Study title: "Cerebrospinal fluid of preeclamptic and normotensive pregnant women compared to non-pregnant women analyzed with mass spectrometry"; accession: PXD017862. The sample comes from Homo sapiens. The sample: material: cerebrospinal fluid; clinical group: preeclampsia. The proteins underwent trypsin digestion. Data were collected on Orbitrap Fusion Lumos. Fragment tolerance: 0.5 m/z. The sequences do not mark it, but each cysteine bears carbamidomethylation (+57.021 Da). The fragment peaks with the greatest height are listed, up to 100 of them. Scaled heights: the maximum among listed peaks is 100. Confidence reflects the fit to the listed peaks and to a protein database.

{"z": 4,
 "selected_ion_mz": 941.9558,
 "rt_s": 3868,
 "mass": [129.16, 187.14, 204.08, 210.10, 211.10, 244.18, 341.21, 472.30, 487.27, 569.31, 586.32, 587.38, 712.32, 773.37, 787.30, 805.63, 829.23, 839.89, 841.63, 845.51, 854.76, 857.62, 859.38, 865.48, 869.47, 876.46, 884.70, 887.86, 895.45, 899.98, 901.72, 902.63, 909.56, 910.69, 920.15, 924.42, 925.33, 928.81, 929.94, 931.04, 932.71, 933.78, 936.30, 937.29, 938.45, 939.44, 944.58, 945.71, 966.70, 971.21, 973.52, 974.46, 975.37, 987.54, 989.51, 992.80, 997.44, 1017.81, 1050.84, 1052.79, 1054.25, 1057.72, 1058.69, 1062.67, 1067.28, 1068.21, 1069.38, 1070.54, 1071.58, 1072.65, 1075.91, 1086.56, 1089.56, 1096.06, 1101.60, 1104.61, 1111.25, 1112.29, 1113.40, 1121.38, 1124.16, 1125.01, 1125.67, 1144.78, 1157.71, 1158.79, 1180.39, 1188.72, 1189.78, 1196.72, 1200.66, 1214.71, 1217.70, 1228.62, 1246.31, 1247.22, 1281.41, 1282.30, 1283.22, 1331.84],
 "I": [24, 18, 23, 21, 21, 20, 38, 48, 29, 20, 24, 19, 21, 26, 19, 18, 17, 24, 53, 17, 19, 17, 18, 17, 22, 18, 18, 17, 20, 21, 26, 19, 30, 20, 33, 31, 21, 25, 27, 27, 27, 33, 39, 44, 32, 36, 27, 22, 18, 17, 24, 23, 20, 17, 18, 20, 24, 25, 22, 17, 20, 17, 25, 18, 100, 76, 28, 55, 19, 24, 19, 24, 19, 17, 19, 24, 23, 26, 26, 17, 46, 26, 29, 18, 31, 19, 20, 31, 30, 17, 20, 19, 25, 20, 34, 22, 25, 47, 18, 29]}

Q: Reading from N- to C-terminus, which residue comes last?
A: Lysine, K.

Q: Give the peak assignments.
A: b2 = 187.14, y2 = 204.08, y3 = 341.21, y5 = 569.31, b18^2 = 865.48, y16^2 = 909.56, b19^2 = 939.44, b11-H2O = 973.52, y8 = 989.51, y19^2 or b22^2 = 1067.28, b12-H2O or y9-H2O = 1086.56, y9 or b12 = 1104.61, y20^2 = 1124.16, y21^2 = 1188.72, y22^2 = 1246.31

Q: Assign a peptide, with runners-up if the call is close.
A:
  VSNGAGTMSVSLVADENPFAQGALKSEDCFILDHGK	secure, 99%

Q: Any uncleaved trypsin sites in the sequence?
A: 1 missed: after K25.